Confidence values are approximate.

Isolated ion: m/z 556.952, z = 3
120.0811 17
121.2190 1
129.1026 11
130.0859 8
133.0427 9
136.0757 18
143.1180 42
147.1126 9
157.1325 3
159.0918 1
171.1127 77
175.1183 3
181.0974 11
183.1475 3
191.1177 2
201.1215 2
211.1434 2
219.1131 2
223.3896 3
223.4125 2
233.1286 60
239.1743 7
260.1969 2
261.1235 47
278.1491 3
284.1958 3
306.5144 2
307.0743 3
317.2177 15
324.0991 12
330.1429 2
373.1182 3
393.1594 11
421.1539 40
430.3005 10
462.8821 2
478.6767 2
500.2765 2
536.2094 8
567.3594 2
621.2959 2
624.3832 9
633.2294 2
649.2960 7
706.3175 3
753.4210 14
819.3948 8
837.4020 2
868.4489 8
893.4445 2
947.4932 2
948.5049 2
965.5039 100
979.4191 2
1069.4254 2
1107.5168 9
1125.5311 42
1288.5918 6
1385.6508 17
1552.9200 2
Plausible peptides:
1. VALPYC(cam)PDEGHIGLK | 99%
Molecular formula: C75H117N19O22S
Matched intensity: 86%
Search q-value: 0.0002
Precursor neutral mass: 1667.834 Da
Residues whose order the peaks leave open: V1-A2
Explained peaks:
  129.1026 y1-H2O
  130.0859 y1-NH3
  133.0427 C(cam) immonium
  136.0757 Y immonium
  143.1180 a2
  147.1126 y1
  171.1127 b2
  183.1475 LP-CO internal
  211.1434 LP internal
  233.1286 PY-CO internal
  260.1969 y2
  261.1235 PY internal
  284.1958 b3
  317.2177 y3
  324.0991 YC(cam) internal
  373.1182 C(cam)PD internal
  421.1539 PYC(cam) internal
  430.3005 y4
  536.2094 PDEGH internal
  567.3594 y5
  624.3832 y6
  633.2294 PYC(cam)PD internal
  649.2960 PDEGHI internal
  753.4210 y7
  868.4489 y8
  947.4932 y9-H2O
  948.5049 y9-H2O M+1
  965.5039 y9
  1107.5168 y10-H2O
  1125.5311 y10
  1288.5918 y11
  1385.6508 y12

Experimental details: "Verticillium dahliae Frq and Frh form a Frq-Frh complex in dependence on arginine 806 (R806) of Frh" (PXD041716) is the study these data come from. Material from Verticillium dahliae JR2 was analysed. Digest: trypsin. What were the spectra measured on? Q Exactive HF. Fragments with a clear isotope pattern were recalculated as singly charged ions.